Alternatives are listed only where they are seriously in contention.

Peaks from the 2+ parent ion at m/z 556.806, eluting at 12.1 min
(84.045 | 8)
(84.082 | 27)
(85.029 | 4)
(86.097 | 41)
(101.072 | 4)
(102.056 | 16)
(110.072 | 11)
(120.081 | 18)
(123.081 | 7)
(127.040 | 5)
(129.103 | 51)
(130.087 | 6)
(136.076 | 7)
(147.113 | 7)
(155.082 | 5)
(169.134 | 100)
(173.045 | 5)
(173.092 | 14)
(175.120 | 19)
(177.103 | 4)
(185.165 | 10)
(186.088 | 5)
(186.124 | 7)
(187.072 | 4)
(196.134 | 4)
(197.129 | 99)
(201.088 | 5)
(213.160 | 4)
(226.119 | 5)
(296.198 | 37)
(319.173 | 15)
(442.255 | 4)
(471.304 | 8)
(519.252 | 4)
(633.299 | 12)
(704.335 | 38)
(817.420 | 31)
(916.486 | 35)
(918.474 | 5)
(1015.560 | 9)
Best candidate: PVVIANAEGSR [0.99]
PTMs: none
Chemical formula: C47H81N15O16
Theoretical neutral mass: 1111.5986 Da
Intensity explained: 72%
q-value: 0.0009
Source protein: Chaperone protein DnaK (dnaK, A0A0K2GDF1)
Protein positions: 24-34
Taxon: Nitrospira moscoviensis
Residues the ladder does not order: A7-E8, G9-S10
Peaks accounted for: 175.120 (y(1) +R); 319.173 (y(3) +GS); 519.252 (y(5) +AE); 633.299 (y(6) +N); 704.335 (y(7) +A); 817.420 (y(8) +I); 916.486 (y(9) +V); 1015.560 (y(10) +V); 197.129 (b(2) +PV); 296.198 (b(3) +V); 169.134 (a(2)); 173.092 (internal AE-CO); 185.165 (internal VI-CO); 186.088 (internal AN); 187.072 (internal EG); 201.088 (internal AE); 213.160 (internal VI); 84.045 (Imm-E-H2O); 86.097 (Imm-L/I); 102.056 (Imm-E)

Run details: Organism: Nitrospira moscoviensis. The sample: strain: M-1; genome: NZ_CP011801.1; material: cells; medium: NOB mineral salts medium with nitrite; setting: membrane bioreactor, steady state; extract: membrane protein fraction (DDM solubilised). Protease for the digest: trypsin. Note that the instrument was Q Exactive.